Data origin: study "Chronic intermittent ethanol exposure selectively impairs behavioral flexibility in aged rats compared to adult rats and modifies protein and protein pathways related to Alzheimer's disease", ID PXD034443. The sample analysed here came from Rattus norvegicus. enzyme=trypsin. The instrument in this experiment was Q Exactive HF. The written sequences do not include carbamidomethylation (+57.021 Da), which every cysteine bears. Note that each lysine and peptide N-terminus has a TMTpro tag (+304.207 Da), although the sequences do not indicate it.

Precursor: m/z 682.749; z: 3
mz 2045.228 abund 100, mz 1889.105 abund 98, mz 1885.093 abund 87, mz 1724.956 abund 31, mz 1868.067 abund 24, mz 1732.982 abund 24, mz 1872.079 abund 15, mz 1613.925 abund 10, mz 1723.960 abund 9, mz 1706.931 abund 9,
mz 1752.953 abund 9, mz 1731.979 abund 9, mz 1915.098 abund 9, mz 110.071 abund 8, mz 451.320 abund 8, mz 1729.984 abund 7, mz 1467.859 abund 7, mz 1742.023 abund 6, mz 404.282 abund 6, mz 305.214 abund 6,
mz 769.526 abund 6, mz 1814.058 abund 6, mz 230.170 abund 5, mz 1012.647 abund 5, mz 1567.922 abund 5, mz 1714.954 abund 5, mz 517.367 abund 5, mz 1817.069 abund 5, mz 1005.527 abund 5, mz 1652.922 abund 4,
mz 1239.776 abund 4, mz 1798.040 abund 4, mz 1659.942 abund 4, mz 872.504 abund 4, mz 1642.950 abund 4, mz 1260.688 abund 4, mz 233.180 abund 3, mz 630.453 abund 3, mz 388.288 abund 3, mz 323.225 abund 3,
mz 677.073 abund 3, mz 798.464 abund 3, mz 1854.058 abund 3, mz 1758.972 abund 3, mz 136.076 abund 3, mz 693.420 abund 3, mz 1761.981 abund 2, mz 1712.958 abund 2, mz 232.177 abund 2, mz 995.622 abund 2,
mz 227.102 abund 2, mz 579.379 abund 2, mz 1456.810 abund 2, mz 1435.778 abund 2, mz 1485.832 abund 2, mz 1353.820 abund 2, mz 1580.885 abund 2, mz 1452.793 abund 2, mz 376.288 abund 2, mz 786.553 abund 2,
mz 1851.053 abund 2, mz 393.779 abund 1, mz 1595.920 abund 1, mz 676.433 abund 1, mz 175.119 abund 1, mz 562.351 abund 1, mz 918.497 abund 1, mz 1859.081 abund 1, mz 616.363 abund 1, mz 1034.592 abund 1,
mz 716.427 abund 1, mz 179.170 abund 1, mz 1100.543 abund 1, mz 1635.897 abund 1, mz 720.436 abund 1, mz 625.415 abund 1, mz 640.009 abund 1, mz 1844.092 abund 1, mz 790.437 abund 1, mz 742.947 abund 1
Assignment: VLIRPEVQNNQK
Confidence in the match: 90%
Mods: only the fixed ones
Elemental formula: C78[13C]14H158N22[15N]4O25
Share of listed intensity explained: 14%
Bond coverage: 9 of 11
Species: Rattus norvegicus
Observed mass: 2045.225 Da
Stretches of unproven order: P5-E6, V7-Q8
Assigned peaks:
451.320 y1
579.379 y2
693.420 y3
1034.592 y6
1260.688 y8
1642.950 y11
404.282 b1
517.367 b2
630.453 b3
786.553 b4
393.779 b4^2
1012.647 b6
1239.776 b8
1353.820 b9
1467.859 b10
1595.920 b11
798.464 b11^2
562.351 y2-NH3
790.437 y4-NH3
918.497 y5-NH3
769.526 b4-NH3
995.622 b6-NH3
376.288 a1
1567.922 a11
677.073 precursor-NH3^3
305.214 whole tag